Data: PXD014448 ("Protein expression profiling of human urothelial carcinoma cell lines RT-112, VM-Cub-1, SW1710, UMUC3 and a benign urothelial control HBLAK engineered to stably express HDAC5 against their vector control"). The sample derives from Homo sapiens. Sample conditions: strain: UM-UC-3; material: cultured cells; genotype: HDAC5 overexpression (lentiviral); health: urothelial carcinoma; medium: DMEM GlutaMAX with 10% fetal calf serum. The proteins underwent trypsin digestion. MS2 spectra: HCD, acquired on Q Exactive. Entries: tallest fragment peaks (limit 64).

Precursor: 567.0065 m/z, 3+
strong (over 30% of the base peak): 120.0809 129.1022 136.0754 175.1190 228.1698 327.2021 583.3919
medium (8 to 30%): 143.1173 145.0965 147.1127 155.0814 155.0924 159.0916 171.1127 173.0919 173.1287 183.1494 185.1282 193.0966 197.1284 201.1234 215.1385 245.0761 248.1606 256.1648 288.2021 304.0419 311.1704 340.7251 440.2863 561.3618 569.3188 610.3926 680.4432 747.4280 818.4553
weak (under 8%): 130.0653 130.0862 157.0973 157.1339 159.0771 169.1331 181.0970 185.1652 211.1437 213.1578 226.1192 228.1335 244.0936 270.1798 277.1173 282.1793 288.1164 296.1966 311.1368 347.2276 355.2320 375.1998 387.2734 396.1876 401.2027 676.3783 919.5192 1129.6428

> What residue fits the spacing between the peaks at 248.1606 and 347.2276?
Subtraction gives 99.0670, which matches the residue mass of valine (V) (99.0684).

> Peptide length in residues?
It contains 17 residues.

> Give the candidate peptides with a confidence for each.
(+57.02)-VVALIGVATAADTLVTK
Est. probability: 90%

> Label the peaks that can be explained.
129.10  a1
130.09  y1-NH3
147.11  y1
157.10  b1
228.13  int. GVA
228.17  a2
248.16  y2
256.16  b2
270.18  int. IGV
288.12  int. ADT
327.20  b3
347.23  y3
355.23  int. ALIG
401.20  int. ADTL
440.29  b4
561.36  y5
610.39  b6
676.38  y6
747.43  y7
818.46  y8
919.52  y9

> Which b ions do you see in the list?
b1, b2, b3, b4 and b6.

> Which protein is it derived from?
Palmitoyl-protein thioesterase ABHD10, mitochondrial (ABHD10, Q9NUJ1), residues 169 to 185.